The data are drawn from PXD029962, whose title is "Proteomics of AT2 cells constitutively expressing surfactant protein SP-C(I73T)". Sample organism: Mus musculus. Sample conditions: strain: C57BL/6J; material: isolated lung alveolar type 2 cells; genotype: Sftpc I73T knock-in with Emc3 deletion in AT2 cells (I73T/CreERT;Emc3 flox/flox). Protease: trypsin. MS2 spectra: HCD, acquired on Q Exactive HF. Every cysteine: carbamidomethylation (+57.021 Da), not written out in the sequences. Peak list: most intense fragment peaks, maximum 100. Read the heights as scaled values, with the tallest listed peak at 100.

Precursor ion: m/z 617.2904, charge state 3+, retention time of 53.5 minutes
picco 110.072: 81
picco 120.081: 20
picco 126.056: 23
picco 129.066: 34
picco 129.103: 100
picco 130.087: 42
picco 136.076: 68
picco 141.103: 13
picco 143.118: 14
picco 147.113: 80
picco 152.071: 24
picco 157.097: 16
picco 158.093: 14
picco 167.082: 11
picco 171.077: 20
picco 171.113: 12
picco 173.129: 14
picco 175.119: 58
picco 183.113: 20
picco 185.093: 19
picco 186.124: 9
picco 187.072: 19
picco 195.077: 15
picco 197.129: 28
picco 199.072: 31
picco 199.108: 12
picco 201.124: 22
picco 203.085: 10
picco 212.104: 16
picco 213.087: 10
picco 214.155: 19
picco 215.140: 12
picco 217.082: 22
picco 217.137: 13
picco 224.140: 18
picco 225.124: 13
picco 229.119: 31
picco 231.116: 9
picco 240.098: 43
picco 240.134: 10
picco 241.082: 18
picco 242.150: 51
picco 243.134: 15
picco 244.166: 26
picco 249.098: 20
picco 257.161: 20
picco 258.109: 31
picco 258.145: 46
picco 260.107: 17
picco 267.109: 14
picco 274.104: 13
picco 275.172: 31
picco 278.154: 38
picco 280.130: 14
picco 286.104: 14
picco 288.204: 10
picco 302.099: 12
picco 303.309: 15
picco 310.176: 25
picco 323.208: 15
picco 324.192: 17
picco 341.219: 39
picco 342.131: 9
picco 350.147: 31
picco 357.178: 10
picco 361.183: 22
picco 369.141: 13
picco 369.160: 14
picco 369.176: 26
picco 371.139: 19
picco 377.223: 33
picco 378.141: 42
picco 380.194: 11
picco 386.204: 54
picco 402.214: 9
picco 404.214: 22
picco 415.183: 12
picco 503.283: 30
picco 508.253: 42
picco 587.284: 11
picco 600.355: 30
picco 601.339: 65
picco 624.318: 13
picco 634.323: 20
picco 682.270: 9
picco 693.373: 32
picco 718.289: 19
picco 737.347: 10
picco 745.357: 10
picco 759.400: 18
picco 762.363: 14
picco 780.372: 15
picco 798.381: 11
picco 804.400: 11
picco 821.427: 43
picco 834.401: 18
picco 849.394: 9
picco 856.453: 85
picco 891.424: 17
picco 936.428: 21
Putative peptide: LDGESSELQEQMVEQK
Assignment confidence: very high, 99%
Modified residues: none | Molecular formula: C75H124N20O32S | Error: +4.5 ppm | Share of listed intensity explained: 23% | Bond coverage: 9 of 15 | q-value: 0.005 | Protein's organism: Mus musculus | Residues whose order the peaks leave open: L1-D2, G3-E4, S5-E7, L8-Q9, E10-Q11
Peak annotations:
147.113: y1
275.172: y2
404.214: y3
503.283: y4
634.323: y5
891.424: y7
229.119: b2
415.183: b4
718.289: b7
129.103: y1-H2O
130.087: y1-NH3
257.161: y2-H2O
386.204: y3-H2O
745.357: y6-NH3
201.124: a2
258.145: a3